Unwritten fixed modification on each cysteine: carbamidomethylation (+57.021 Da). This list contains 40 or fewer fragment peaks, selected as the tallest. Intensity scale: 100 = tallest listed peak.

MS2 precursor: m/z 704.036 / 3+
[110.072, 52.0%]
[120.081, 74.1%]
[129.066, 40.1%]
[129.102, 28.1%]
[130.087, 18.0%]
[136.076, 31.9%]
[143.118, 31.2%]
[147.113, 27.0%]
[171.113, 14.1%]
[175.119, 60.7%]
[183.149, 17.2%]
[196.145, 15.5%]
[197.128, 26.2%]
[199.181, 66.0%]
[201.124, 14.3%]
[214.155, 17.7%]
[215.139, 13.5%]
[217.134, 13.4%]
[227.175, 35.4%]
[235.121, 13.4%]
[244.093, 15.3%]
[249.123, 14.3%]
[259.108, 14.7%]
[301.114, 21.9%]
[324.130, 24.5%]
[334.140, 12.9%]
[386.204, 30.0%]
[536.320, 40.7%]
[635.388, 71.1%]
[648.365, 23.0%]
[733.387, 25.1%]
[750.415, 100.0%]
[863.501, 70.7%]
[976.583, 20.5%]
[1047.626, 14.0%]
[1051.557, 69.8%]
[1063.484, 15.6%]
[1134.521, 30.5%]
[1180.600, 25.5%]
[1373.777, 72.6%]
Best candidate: AGDGIGEHPTQALLDVFTIR, probability 99%
PTMs: none
Formula: C93H148N26O30
Monoisotopic mass: 2109.0855 Da
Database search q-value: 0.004
Precursor neutral mass: 2109.086 Da
Residues whose order the peaks leave open: A1-G2, I5-H8, P9-Q11, F17-I19
Fragment assignments:
  110.072 imm(H)
  120.081 imm(F)
  129.066 b2
  143.118 internal-GI-CO
  171.113 internal-GI
  175.119 y1
  197.128 internal-TI-H2O
  199.181 internal-LL-CO
  215.139 internal-TI
  227.175 internal-LL
  235.121 internal-HP
  244.093 b3
  249.123 internal-FT
  301.114 b4
  324.130 internal-GEH
  536.320 y4
  635.388 y5
  733.387 y6-NH3
  750.415 y6
  863.501 y7
  976.583 y8
  1047.626 y9
  1063.484 b11
  1134.521 b12
  1373.777 y12

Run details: Organisms in this study: Spodoptera frugiperda and Trichoplusia ni. Recorded for this sample: strain: Sf21; material: cells; extract: tryptic peptides, high pH reversed-phase prefractionated; method: MaxQuant Andromeda peak list, HCD FTMS. Cleavage enzyme: trypsin. These are deconvoluted peaks, so an ion of higher charge, the precursor included, can appear at its 1+ m/z.